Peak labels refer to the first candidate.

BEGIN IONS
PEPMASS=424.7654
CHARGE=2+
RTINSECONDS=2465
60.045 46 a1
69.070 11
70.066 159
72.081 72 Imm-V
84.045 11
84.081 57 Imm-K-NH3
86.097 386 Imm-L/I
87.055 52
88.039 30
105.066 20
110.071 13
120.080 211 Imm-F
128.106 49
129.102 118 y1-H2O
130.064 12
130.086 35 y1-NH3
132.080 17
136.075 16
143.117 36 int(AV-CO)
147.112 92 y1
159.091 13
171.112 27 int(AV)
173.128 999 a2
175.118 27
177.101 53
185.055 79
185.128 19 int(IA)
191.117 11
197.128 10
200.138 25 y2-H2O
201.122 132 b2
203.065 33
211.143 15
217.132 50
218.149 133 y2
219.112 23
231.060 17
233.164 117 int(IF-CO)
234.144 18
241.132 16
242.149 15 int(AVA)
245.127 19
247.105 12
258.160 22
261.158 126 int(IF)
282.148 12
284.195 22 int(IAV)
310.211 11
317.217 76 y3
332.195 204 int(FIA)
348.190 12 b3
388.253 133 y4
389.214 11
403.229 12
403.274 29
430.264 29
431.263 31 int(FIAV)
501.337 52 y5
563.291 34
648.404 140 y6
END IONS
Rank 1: SIFIAVAK, probability 99%
Modified residues: none
Formula: C41H69N9O10
Theoretical neutral mass: 847.5167 Da
Error: -0.6 ppm
Share of listed intensity explained: 78%
Bond coverage: 6 of 7
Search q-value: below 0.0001
Order not shown by the fragments: S1-I2

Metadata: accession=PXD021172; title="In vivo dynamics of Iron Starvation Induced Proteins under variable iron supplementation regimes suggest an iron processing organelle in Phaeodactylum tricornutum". Species of origin: Phaeodactylum tricornutum. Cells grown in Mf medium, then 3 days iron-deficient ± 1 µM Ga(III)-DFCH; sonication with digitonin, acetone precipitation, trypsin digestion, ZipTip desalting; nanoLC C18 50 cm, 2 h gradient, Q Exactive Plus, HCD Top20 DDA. Conditions of this sample: material: cells. The protease here was trypsin. The experiment used Q Exactive Plus as its mass spectrometer.